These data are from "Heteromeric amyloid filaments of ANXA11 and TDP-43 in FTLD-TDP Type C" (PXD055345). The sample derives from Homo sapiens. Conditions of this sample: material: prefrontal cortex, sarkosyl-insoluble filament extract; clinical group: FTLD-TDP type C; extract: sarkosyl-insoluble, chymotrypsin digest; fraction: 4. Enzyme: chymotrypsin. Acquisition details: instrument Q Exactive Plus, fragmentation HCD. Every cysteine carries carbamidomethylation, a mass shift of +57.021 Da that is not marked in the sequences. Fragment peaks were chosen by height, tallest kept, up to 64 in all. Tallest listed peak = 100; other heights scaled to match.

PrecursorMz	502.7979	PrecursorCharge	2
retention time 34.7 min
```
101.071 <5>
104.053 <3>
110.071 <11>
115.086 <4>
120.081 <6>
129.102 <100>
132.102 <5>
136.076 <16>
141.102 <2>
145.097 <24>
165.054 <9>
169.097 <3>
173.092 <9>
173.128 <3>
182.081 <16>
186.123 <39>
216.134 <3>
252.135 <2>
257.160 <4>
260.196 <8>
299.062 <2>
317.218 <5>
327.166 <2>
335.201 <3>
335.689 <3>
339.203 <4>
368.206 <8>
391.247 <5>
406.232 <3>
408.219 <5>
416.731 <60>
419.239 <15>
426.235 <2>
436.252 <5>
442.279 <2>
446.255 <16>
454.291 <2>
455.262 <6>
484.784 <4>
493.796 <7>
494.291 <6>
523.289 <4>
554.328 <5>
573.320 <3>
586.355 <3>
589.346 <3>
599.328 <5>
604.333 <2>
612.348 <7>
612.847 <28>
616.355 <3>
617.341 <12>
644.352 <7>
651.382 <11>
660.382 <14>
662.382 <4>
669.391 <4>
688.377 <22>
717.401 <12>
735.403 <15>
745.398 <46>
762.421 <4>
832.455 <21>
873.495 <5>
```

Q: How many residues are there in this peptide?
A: Its length is 9 residues.

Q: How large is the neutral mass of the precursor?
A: Evaluating 2 × (m/z − 1.00728) gives 1003.581 Da.

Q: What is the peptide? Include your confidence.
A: RYVPTAGKL - very high, 99%

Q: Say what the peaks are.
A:
m/z 745.398: b7+
m/z 688.377: b6+
m/z 136.076: immonium Y
m/z 419.239: b3+
m/z 660.382: a6+
m/z 717.401: a7+
m/z 617.341: b5+
m/z 260.196: y2+
m/z 493.796: precursor-H2O++
m/z 455.262: int(PTAGK)
m/z 599.328: b5-H2O+
m/z 391.247: a3+
m/z 873.495: b8+
m/z 132.102: y1+
m/z 317.218: y3+
m/z 257.160: int(AGK)
m/z 589.346: a5+
m/z 335.689: b6-H2O++
m/z 586.355: y6+
m/z 327.166: int(PTAG)

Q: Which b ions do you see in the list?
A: b3, b5, b6, b7 and b8.

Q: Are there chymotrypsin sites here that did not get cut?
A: Count: 1. Location: after Y2.